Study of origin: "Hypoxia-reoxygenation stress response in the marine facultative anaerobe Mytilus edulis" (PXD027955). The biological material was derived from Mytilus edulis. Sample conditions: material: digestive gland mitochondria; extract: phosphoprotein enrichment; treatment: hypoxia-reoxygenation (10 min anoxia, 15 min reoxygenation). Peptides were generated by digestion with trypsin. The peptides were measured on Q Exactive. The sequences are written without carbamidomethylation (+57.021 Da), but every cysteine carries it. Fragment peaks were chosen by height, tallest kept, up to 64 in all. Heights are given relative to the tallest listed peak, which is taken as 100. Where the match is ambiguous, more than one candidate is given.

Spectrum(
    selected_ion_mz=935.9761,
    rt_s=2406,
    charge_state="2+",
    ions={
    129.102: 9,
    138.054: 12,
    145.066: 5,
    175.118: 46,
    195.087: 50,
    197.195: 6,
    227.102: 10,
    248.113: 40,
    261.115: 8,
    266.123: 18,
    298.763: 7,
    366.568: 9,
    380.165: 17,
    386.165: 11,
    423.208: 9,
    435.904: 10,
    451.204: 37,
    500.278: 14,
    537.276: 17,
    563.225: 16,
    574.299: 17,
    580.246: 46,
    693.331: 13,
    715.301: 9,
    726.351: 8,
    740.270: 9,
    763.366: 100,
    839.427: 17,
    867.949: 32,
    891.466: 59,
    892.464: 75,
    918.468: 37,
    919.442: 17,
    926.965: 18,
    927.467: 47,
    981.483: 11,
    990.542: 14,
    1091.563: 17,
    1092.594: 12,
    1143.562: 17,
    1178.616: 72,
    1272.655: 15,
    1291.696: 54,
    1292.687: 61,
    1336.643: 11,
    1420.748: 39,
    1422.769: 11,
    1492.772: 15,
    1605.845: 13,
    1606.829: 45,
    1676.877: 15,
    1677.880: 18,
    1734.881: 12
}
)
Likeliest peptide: HGANAEISTVKPEQYAR
Estimated confidence: 0.99
Close rivals: -
Calculated mass: 1869.9333 Da
Precursor error: +2.3 ppm
From protein: 1-phosphatidylinositol-5-phosphate 4-kinase (MEDL_59302, A0A8S3UTM7)
Organism: Mytilus edulis
Measured neutral mass: 1869.938 Da
Stretches of unproven order: H1-G2, P12-E13, Q14-A16
Matched peaks: {"175.118": "y1", "195.087": "b2", "227.102": "internal PE", "248.113": "b3-H2O", "266.123": "b3", "380.165": "b4", "386.165": "internal ANAE", "423.208": "a5", "451.204": "b5", "537.276": "y4", "563.225": "b6-NH3", "580.246": "b6", "693.331": "b7", "763.366": "y6", "891.466": "y7", "926.965": "precursor-H2O^2", "927.467": "precursor-NH3^2", "990.542": "y8", "1091.563": "y9", "1178.616": "y10", "1291.696": "y11", "1420.748": "y12", "1605.845": "y14", "1676.877": "y15", "1677.880": "y15 13C"}